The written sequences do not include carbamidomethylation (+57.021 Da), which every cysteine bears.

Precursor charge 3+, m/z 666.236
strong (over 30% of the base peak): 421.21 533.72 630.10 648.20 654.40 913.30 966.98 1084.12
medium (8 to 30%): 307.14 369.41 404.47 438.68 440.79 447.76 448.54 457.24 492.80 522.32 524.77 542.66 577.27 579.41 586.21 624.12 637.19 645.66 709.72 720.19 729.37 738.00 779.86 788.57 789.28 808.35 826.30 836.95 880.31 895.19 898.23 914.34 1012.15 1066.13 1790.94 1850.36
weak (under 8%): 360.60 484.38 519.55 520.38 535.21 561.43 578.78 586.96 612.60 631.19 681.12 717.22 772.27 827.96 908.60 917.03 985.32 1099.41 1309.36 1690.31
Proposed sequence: CDCSNTCSVSCSGTNCK
Probability: 99%
Modifications: only the fixed ones; Elemental formula: C70H117N25O33S5; Matched intensity: 64%; Bonds covered: 11 of 16; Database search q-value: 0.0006; Neutral mass: 1995.686 Da; Residues whose order the peaks leave open: C1-N5, C11-S12
Peak labels: 307.14 is y2, 421.21 is y3, 457.24 is y8(2+), 484.38 is b8-H2O(2+), 522.32 is y4, 533.72 is b9-H2O(2+), 542.66 is b9(2+), 577.27 is b10-H2O(2+), 579.41 is y5, 586.21 is b10(2+), 630.10 is y11(2+), 637.19 is b5, 648.20 is y6-H2O, 681.12 is y12(2+), 709.72 is b12(2+), 720.19 is b6-H2O, 738.00 is y13(2+) or b6, 772.27 is y14-H2O(2+), 779.86 is b14-H2O(2+), 788.57 is b14(2+), 808.35 is y7-H2O, 826.30 is y7, 836.95 is b15-H2O(2+), 880.31 is b7-H2O, 898.23 is b7, 913.30 is y8, 914.34 is y8 isotope, 917.03 is b16-H2O(2+), 985.32 is b8, 1012.15 is y9, 1084.12 is b9, 1099.41 is y10, 1690.31 is b15, 1850.36 is b16

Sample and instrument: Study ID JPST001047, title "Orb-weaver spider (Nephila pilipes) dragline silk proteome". The specimen is from Nephila pilipes. Digestion protease: trypsin. Spectra were acquired on LTQ Orbitrap. Fragment masses are of low resolution, good to about 0.5 m/z.